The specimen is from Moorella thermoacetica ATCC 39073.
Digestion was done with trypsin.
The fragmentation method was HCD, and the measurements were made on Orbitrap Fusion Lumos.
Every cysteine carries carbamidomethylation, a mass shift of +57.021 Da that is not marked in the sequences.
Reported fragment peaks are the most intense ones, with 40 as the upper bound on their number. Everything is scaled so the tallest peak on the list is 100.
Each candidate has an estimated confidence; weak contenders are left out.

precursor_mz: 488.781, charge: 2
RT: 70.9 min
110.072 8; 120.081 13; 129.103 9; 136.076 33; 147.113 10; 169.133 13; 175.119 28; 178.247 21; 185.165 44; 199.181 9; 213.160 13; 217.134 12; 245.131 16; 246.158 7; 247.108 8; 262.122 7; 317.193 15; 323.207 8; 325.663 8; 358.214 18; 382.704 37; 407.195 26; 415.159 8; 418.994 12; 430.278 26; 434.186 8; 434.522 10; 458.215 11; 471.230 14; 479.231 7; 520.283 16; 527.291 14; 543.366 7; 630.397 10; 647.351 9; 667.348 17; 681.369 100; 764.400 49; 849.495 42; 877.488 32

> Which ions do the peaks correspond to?
- 147.113: y_1 +K
- 407.195: y_3 +ME
- 520.283: y_4 +L
- 667.348: y_5 +F
- 764.400: y_6 +P
- 382.704: y_6 2+
- 213.160: b_2 +IV
- 129.103: y_1-H2O
- 325.663: y_5-NH3 2+
- 185.165: a_2
- 358.214: internal-PFL
- 120.081: immonium F

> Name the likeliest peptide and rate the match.
IVPFLMEK
Confidence: very high, 99%

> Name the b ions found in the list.
b2.